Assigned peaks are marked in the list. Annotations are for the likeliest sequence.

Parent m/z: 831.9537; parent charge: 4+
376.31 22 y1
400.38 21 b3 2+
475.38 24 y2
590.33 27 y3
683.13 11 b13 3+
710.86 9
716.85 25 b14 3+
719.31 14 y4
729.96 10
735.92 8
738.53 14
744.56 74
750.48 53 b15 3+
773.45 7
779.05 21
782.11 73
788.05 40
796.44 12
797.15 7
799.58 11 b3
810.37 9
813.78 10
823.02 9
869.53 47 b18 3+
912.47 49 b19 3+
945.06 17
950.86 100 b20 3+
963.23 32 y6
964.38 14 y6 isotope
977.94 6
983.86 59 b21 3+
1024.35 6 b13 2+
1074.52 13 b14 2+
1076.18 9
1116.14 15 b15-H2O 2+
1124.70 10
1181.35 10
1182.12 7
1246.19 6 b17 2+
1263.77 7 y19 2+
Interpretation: (+229.16)-K(+229.16)PDGVK(+229.16)ESTESSNTTIEDEDVK(+229.16)
Conf.: very likely, 90%
Chemical formula: C130[13C]16H242N30[15N]4O52 | Monoisotopic mass: 3323.7756 Da | Bonds covered: 10 of 21 | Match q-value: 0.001 | Protein match: Calcium/calmodulin-dependent protein kinase type II subunit delta (CAMK2D, Q13557) | Taxon: Homo sapiens | Observed mass: 3323.786 Da | Residues whose order the peaks leave open: K1-D3, G4-N13

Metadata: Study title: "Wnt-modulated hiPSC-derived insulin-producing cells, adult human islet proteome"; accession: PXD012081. The sample under study is from Homo sapiens. Recorded for this sample: run type: fraction series; material: hiPSC-derived pancreatic endocrine cells and adult pancreatic islets (mixed in TMT pool); extract: basic pH reversed-phase peptide fraction. Proteins were digested with trypsin. The spectra come from Orbitrap Fusion, and fragmentation was by CID. Fragments were measured at unit resolution, so match them within 0.5 m/z.